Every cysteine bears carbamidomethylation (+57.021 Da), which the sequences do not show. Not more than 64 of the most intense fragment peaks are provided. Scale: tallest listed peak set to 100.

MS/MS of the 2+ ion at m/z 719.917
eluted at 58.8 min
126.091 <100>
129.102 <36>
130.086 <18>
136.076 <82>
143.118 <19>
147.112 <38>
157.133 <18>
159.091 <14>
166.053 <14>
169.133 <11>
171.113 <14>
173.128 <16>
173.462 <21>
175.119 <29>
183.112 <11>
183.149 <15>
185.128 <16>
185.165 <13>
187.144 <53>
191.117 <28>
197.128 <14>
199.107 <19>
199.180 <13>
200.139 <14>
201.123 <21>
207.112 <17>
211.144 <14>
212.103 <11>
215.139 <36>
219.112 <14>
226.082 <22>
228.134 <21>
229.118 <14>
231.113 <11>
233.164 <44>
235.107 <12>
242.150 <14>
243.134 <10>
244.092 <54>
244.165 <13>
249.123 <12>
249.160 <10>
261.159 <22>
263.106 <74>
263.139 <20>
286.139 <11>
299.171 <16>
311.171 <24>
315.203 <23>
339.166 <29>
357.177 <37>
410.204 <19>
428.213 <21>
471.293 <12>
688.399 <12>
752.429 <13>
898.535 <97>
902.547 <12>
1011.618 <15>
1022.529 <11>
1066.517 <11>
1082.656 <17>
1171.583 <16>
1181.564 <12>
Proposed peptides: {"ENIALPLSLQNVK": "confident"}
Mods: none; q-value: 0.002; Neutral mass: 1437.819 Da
Explained peaks:
126.091 <100> unknown
129.102 <36> y1-H2O
130.086 <18> y1-NH3
136.076 <82> unknown
143.118 <19> unknown
147.112 <38> y1
157.133 <18> unknown
159.091 <14> unknown
166.053 <14> unknown
169.133 <11> unknown
171.113 <14> unknown
173.128 <16> unknown
173.462 <21> unknown
175.119 <29> unknown
183.112 <11> unknown
183.149 <15> unknown
185.128 <16> unknown
185.165 <13> unknown
187.144 <53> unknown
191.117 <28> unknown
197.128 <14> unknown
199.107 <19> unknown
199.180 <13> unknown
200.139 <14> unknown
201.123 <21> unknown
207.112 <17> unknown
211.144 <14> unknown
212.103 <11> unknown
215.139 <36> unknown
219.112 <14> unknown
226.082 <22> b2-H2O
228.134 <21> unknown
229.118 <14> unknown
231.113 <11> unknown
233.164 <44> unknown
235.107 <12> unknown
242.150 <14> unknown
243.134 <10> unknown
244.092 <54> b2
244.165 <13> unknown
249.123 <12> unknown
249.160 <10> unknown
261.159 <22> unknown
263.106 <74> unknown
263.139 <20> unknown
286.139 <11> unknown
299.171 <16> internal NIA
311.171 <24> unknown
315.203 <23> unknown
339.166 <29> b3-H2O
357.177 <37> b3
410.204 <19> b4-H2O
428.213 <21> b4
471.293 <12> unknown
688.399 <12> y6
752.429 <13> unknown
898.535 <97> y8
902.547 <12> unknown
1011.618 <15> y9
1022.529 <11> unknown
1066.517 <11> unknown
1082.656 <17> y10
1171.583 <16> unknown
1181.564 <12> unknown

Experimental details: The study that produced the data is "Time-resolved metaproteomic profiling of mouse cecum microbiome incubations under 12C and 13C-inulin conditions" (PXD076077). Mouse cecal microbial communities were incubated anaerobically in diluted medium with inulin, either unlabeled or uniformly 13C-labeled, to trace substrate assimilation into proteins by proteomic stable isotope probing. Samples were taken over a 24-hour time course (0–24 h) with biological replicates and analysed by label-free metaproteomics. Peptides were produced with trypsin as the protease. Instrument used: Orbitrap Fusion. Fragmentation used: HCD.